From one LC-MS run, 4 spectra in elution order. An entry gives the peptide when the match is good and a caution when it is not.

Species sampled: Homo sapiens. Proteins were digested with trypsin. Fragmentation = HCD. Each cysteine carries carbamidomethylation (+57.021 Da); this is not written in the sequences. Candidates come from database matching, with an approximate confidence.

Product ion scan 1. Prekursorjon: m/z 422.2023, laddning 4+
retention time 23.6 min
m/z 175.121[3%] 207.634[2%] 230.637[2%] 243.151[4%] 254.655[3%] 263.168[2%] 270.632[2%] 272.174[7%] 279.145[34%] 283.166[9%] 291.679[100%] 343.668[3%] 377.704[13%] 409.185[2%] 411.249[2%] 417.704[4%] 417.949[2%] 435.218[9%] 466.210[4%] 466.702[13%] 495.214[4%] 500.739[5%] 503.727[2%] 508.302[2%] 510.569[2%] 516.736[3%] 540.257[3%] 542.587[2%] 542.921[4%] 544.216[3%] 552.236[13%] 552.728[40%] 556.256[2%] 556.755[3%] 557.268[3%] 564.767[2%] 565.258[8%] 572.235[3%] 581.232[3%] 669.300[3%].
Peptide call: RREDQ(deam)MDGDGPRPR (99%)
Modifications: deamidation on Q5; Molecular formula: C65H108N26O25S; Precursor neutral mass: 1684.780 Da
Ions assigned: 175.121 y1+, 272.174 y2+, 263.168 y4++, 291.679 y5++, 377.704 y7++, 435.218 y8++, 500.739 y9++, 565.258 y10++, 510.569 y13+++, 279.145 b4++, 343.668 b5++, 409.185 b6++, 466.702 b7++, 495.214 b8++, 552.728 b9++, 581.232 b10++, 411.249 y3-NH3+, 508.302 y4-NH3+, 254.655 y4-NH3++, 283.166 y5-NH3++, 556.256 y10-H2O++, 556.755 y10-NH3++, 540.257 b4-NH3+, 270.632 b4-NH3++, 669.300 b5-NH3+, 544.216 b9-NH3++, 572.235 b10-H2O++, 417.704 p-H2O++++, 417.949 p-NH3++++

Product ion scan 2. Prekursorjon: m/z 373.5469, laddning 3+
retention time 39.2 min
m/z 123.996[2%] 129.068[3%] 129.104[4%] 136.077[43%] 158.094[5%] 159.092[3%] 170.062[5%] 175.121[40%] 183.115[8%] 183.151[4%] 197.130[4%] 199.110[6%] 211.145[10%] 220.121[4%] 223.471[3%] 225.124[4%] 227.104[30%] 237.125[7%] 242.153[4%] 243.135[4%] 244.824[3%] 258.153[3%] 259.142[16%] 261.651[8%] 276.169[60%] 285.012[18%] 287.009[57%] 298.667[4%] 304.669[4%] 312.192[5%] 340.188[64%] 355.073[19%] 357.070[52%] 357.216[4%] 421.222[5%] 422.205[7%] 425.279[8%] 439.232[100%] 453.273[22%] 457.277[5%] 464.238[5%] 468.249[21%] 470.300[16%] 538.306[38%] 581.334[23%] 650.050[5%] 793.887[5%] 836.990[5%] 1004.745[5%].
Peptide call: LPELQVYTR (99%)
Modifications: none; Molecular formula: C51H83N13O15; Precursor neutral mass: 1117.619 Da
Ions assigned: 175.121 y1+, 276.169 y2+, 439.232 y3+, 220.121 y3++, 538.306 y4+, 211.145 b2+, 340.188 b3+, 453.273 b4+, 581.334 b5+, 158.094 y1-NH3+, 259.142 y2-NH3+, 421.222 y3-H2O+, 422.205 y3-NH3+, 183.151 a2+, 312.192 a3+, 425.279 a4+, 199.110 internal PE-CO, 225.124 internal EL-H2O, 227.104 internal PE, 242.153 internal LQ, 243.135 internal EL, 468.249 internal PELQ, 136.077 Y immonium

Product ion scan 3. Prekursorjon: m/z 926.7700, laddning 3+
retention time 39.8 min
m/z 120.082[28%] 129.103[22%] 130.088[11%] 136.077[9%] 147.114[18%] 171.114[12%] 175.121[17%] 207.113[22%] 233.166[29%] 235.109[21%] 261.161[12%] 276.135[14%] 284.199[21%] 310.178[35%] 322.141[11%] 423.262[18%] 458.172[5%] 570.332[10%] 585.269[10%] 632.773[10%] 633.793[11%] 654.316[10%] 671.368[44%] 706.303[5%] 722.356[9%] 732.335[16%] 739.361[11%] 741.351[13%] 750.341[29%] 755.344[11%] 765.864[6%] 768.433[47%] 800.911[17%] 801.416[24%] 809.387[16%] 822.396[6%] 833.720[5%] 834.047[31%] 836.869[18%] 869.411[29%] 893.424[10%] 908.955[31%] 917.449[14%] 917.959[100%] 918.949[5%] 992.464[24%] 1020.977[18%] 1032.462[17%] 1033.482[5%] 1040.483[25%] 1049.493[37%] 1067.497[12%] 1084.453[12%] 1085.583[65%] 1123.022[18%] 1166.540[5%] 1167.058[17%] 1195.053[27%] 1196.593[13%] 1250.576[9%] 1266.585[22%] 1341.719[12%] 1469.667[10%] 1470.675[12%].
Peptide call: IFQGSFGGPTLYENPHYQSPNMHR with an M+1 precursor (60%); or IFQ(deam)GSFGGPTLYENPHYQSPNMHR (30%)
Precursor neutral mass: 2777.288 Da (M+1 peak)
Ions assigned, assuming the first: 175.121 y1+, 654.316 y5+, 741.351 y6+, 869.411 y7+, 1032.462 y8+, 585.269 y9++, 1266.585 y10+, 633.793 y10++, 755.344 y12++, 836.869 y13++, 893.424 y14++, 992.464 y16++, 1020.977 y17++, 1049.493 y18++, 1123.022 y19++, 1166.540 y20++, 1195.053 y21++, 261.161 b2+, 1040.483 y18-H2O++, 1250.576 y22-NH3++, 233.166 a2+, 120.082 F immonium, 136.077 Y immonium

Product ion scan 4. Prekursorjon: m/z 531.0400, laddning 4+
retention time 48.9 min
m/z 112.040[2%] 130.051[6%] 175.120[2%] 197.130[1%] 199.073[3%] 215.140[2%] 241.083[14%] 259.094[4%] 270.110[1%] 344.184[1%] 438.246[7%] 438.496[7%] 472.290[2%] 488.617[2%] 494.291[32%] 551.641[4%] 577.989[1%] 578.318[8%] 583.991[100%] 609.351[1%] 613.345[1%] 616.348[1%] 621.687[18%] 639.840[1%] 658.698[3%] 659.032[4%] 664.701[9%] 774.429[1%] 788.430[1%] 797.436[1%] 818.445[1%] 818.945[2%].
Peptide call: (ac)-SELPGDVRAFLREHPSLR (99%)
Modifications: acetylation on the N-terminus; Molecular formula: C93H149N29O28; Precursor neutral mass: 2120.131 Da
Ions assigned: 175.120 y1+, 472.290 y4+, 609.351 y5+, 613.345 y10++, 494.291 y12+++, 551.641 y14+++, 583.991 y15+++, 438.246 y15++++, 621.687 y16+++, 664.701 y17+++, 130.051 b1+, 259.094 b2+, 818.445 y14-NH3++, 241.083 b2-H2O+, 344.184 a3+, 270.110 internal PGD, 438.496 y15++++ isotope, 818.945 y14-NH3++ isotope